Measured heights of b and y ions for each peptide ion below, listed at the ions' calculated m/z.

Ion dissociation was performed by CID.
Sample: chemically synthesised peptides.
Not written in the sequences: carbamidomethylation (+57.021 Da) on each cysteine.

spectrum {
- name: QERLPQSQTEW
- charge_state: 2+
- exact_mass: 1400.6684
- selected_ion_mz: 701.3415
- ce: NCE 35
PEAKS
	picco 205.097: 3 y1
	picco 334.140: 3 y2
	picco 414.210: 9 b3
	picco 435.187: 12 y3
	picco 484.251: 2 b8++
	picco 527.294: 35 b4
	picco 534.775: 6 b9++
	picco 563.246: 5 y4
	picco 572.791: 4 y9++
	picco 599.297: 100 b10++
	picco 624.346: 1 b5
	picco 637.312: 1 y10++
	picco 650.278: 13 y5
	picco 752.405: 18 b6
	picco 839.437: 6 b7
	picco 875.389: 35 y7
	picco 967.496: 22 b8
	picco 988.473: 10 y8
	picco 1068.543: 13 b9
	picco 1144.575: 4 y9
	picco 1197.586: 9 b10
}

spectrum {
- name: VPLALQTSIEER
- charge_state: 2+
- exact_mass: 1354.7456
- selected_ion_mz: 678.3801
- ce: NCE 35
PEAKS
	picco 197.128: 2 b2
	picco 304.162: 16 y2
	picco 310.213: 6 b3
	picco 367.688: 5 y6++
	picco 381.250: 14 b4
	picco 433.204: 13 y3
	picco 488.259: 1 y8++
	picco 494.334: 17 b5
	picco 523.777: 7 y9++
	picco 546.288: 9 y4
	picco 580.320: 3 y10++
	picco 622.392: 20 b6
	picco 628.846: 100 y11++
	picco 633.320: 27 y5
	picco 723.440: 6 b7
	picco 734.368: 54 y6
	picco 810.472: 1 b8
	picco 862.427: 64 y7
	picco 923.556: 3 b9
	picco 975.511: 51 y8
	picco 1046.548: 40 y9
	picco 1052.599: 9 b10
	picco 1159.632: 21 y10
	picco 1181.641: 3 b11
	picco 1256.684: 2 y11
}

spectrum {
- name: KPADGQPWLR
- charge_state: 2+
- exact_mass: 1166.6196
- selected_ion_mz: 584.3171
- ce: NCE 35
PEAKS
	picco 175.119: 5 y1
	picco 226.155: 8 b2
	picco 288.203: 3 y2
	picco 412.219: 18 b4
	picco 469.241: 8 b5
	picco 497.261: 3 b9++
	picco 520.270: 100 y9++
	picco 571.335: 32 y4
	picco 597.299: 8 b6
	picco 699.394: 3 y5
	picco 756.415: 50 y6
	picco 871.442: 32 y7
	picco 880.431: 3 b8
	picco 942.479: 34 y8
	picco 993.515: 8 b9
	picco 1039.532: 50 y9
}